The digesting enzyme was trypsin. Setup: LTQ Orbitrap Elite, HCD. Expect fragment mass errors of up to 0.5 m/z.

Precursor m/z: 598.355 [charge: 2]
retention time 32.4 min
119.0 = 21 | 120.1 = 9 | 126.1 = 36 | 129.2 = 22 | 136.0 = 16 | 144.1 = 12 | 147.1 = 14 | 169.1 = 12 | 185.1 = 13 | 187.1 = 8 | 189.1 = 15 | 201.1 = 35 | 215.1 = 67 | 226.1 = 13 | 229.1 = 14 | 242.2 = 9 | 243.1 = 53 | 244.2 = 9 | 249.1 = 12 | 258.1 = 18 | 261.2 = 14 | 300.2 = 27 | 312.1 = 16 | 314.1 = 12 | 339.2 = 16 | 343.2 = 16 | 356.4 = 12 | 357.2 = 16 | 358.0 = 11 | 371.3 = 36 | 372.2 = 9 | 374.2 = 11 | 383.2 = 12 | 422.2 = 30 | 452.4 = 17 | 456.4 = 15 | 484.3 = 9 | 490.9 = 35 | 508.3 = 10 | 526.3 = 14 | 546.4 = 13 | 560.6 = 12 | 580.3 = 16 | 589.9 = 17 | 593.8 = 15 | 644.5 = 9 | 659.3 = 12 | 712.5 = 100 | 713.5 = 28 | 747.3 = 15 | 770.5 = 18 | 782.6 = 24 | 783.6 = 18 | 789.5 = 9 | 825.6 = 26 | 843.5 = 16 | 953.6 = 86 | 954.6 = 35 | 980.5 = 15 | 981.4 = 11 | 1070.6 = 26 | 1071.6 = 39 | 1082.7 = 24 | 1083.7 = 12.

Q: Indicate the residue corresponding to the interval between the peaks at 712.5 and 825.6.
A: The observed gap, 113.1, agrees with the residue mass of leucine or isoleucine (L/I), 113.1.

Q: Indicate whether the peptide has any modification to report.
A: No.

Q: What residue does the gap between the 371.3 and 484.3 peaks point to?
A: It works out to 113.0, which fits leucine or isoleucine (L/I) (residue mass 113.1).

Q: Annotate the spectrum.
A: 129.2: y1-18, 147.1: y1, 215.1: a2, 243.1: b2, 261.2: y2, 300.2: b3, 343.2: a4, 371.3: b4, 372.2: b4 13C, 374.2: y3, 484.3: b5, 712.5: y6, 713.5: y6 13C, 825.6: y7, 953.6: y9, 954.6: y9 13C, 1082.7: y10, 1083.7: y10 13C

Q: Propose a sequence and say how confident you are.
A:
#1 IEGALPQIINK, confident

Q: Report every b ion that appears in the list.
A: b2, b3, b4 and b5.